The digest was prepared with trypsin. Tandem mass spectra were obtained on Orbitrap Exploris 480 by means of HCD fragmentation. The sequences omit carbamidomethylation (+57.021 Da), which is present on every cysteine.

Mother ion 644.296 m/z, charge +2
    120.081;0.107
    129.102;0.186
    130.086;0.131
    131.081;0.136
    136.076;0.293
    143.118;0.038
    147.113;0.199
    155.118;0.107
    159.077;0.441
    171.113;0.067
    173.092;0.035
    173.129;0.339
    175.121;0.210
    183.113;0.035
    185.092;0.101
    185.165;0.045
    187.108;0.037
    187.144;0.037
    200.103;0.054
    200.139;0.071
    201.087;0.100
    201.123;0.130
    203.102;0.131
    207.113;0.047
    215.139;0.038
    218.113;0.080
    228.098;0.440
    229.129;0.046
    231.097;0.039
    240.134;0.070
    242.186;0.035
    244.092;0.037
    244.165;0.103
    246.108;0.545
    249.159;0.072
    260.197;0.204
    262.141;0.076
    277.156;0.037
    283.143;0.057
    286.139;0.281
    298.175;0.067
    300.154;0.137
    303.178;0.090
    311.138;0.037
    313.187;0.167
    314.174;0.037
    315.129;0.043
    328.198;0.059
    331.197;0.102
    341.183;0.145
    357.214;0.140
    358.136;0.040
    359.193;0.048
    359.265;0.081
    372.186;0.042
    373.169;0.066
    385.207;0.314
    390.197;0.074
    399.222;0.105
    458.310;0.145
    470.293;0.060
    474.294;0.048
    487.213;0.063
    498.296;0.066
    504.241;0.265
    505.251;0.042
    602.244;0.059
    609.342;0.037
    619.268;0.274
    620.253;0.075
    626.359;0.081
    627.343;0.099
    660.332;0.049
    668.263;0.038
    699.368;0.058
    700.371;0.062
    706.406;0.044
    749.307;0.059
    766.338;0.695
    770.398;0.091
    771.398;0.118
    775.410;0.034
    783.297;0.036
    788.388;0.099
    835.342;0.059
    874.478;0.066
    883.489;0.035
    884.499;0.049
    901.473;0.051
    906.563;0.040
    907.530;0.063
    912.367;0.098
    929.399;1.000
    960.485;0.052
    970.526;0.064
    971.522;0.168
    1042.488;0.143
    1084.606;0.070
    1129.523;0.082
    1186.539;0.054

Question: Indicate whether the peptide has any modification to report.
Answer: None to report.

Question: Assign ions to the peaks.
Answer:
120.081  imm(F)
129.102  y1-H2O
130.086  y1-NH3
131.081  a2
136.076  imm(Y)
147.113  y1
159.077  b2
173.129  internal SI-CO
183.113  internal SI-H2O
201.123  internal SI
218.113  a3
228.098  b3-H2O
244.092  internal QD
246.108  b3
249.159  internal IY-CO
262.141  y2
277.156  internal IY
283.143  internal YF-CO
311.138  internal YF
331.197  a4
341.183  b4-H2O
358.136  internal DNQ
359.193  b4
372.186  y3-H2O
373.169  y3-NH3
390.197  y3
487.213  y4-NH3
504.241  y4
602.244  y5-NH3
619.268  y5
749.307  y6-NH3
766.338  y6
912.367  y7-NH3
929.399  y7
1042.488  y8
1129.523  y9
1186.539  y10

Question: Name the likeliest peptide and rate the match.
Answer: TGSIYFDNQDK [very high]
Apparently also in the isolation window: AGADAIQIEDQR (2+), giving b3 200.103, y2 303.178, b4 315.129, y5 660.332, y6 788.388, y7 901.473